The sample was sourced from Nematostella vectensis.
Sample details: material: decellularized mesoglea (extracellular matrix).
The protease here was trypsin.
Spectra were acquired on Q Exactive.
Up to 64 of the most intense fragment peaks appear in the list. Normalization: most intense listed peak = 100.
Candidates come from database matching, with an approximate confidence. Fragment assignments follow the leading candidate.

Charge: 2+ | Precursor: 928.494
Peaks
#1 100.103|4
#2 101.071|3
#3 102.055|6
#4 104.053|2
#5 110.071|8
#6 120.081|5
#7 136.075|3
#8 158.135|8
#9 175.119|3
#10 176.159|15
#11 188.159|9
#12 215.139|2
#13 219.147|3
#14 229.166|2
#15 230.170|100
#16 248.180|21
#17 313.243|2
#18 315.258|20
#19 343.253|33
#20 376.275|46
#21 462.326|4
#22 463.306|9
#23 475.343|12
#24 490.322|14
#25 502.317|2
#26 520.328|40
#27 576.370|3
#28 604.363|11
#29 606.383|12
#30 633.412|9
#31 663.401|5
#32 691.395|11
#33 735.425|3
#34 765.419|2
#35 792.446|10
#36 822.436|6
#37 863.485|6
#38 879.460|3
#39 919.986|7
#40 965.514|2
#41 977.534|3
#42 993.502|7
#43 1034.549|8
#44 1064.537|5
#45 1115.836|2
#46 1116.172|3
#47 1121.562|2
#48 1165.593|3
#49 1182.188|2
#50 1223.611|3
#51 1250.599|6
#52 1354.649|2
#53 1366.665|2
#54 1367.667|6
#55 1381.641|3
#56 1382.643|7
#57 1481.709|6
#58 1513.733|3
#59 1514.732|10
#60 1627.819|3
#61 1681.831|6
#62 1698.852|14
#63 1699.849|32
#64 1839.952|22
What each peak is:
y1 376.275
y2 475.343
y3 606.383
y4 735.425
y5 792.446
y6 863.485
y7 977.534
y8 1034.549
y9 1165.593
y11 1366.665
y12 1513.733
b1 343.253
b2 490.322
b3 604.363
b4 691.395
b5 822.436
b6 879.460
b7 993.502
b8 1064.537
b9 1121.562
b10 1250.599
b11 1381.641
a1 315.258
a2 462.326
a3 576.370
a4 663.401
precursor-NH3++ 919.986
Imm-E 102.055
Imm-M 104.053
Imm-F 120.081
intact tag 230.170
Best match: [TMT6plex]-LFNSMGNAGEMVK[TMT6plex]
Confidence: 0.99
Modifications: a TMT 6/10/11-plex tag on the N-terminus and a TMT 6/10/11-plex tag on K13
Chemical formula: C75[13C]8H136N18[15N]2O23S2
Theoretical neutral mass: 1854.9738 Da
Intensity explained: 58%
Bond coverage: 12 of 12
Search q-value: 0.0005
Source protein: Talin (NEMVEDRAFT_v1g159935, A7RL15)
Location: 829-841
Protein's organism: Nematostella vectensis